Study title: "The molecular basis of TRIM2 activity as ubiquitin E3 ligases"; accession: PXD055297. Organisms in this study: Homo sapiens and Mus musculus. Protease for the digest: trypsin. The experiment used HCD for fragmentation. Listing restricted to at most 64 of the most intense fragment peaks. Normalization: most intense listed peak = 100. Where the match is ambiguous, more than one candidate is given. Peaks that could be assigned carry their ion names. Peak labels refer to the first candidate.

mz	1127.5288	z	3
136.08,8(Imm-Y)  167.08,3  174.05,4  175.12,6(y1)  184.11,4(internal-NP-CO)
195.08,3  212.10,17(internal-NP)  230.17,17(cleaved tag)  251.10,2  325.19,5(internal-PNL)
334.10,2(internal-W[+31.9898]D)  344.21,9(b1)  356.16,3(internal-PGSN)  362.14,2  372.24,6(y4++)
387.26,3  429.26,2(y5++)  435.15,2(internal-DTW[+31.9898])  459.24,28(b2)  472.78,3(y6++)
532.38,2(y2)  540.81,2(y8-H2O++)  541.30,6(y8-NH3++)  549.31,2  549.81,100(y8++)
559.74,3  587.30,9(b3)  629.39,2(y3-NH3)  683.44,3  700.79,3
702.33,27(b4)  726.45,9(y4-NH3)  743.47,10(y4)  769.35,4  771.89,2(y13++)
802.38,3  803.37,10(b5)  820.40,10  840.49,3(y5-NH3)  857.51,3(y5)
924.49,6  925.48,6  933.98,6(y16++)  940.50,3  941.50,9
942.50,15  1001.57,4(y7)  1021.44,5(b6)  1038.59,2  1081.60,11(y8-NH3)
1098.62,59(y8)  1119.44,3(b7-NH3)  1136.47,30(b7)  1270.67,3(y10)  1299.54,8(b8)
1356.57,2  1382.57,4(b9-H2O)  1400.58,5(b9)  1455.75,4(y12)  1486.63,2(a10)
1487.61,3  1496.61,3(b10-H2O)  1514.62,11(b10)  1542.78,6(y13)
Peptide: [+229.1629]-NDQDTW[+31.9898]DYTNPNLSGQGDPGSNPNK[+229.1629]R
Posterior probability: 0.90
Competing matches: none close
Mods: a TMT 6/10/11-plex tag on the N-terminus, dioxidation on W6 and a TMT 6/10/11-plex tag on K25
Formula: C135[13C]8H216N40[15N]2O53
Calculated monoisotopic mass: 3379.5707 Da
Error: -1.8 ppm
Intensity explained: 83%
Order taken from the database: P11-L13, G15-Q16, G17-D18, P23-N24